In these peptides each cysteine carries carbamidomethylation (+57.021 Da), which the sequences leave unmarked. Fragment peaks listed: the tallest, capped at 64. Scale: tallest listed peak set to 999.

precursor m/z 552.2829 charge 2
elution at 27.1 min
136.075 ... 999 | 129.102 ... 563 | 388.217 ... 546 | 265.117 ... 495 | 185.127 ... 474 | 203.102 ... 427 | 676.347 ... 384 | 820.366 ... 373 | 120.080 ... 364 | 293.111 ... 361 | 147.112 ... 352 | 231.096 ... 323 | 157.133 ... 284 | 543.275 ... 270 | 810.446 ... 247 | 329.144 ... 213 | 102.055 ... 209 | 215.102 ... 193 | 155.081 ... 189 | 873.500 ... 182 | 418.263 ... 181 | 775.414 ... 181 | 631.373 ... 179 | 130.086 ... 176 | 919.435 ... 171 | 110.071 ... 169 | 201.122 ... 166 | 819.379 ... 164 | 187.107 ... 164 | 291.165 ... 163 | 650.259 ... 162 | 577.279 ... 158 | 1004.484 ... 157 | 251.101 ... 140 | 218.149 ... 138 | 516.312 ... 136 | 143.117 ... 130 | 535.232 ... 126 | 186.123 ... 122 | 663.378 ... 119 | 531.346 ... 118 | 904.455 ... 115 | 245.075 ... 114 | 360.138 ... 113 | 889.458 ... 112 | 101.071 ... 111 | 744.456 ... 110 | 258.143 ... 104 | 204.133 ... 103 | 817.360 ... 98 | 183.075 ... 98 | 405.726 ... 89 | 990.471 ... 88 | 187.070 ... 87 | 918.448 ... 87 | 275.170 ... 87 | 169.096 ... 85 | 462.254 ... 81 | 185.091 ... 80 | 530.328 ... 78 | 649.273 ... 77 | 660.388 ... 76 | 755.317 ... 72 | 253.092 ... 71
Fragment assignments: 147.11 -> y(1) +K, 218.15 -> y(2) +A, 418.26 -> y(4) +SL, 531.35 -> y(5) +L, 660.39 -> y(6) +E, 775.41 -> y(7) +D, 904.46 -> y(8) +E, 329.14 -> b(3) +QAE, 129.10 -> y(1)-H2O, 130.09 -> y(1)-NH3, 201.12 -> y(2)-NH3, 183.08 -> b(2)-NH3, 755.32 -> b(7)-H2O, 101.07 -> a(1), 543.28 -> precursor-H2O++, 102.06 -> Imm-E
Peptide: QAEDELSLAK (confident)
Calculated monoisotopic mass: 1102.5506 Da
Precursor mass error: +0.6 ppm
Source protein: NADH dehydrogenase [ubiquinone] 1 alpha subcomplex subunit 5-like (LOC116286644, A0A6P8H8H6)
Observed mass: 1102.551 Da

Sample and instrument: The sample originates from Actinia fragacea. Conditions of this sample: extract: SDT buffer protein extract, trypsin digest. Digestion enzyme: trypsin. Acquired on Q Exactive HF.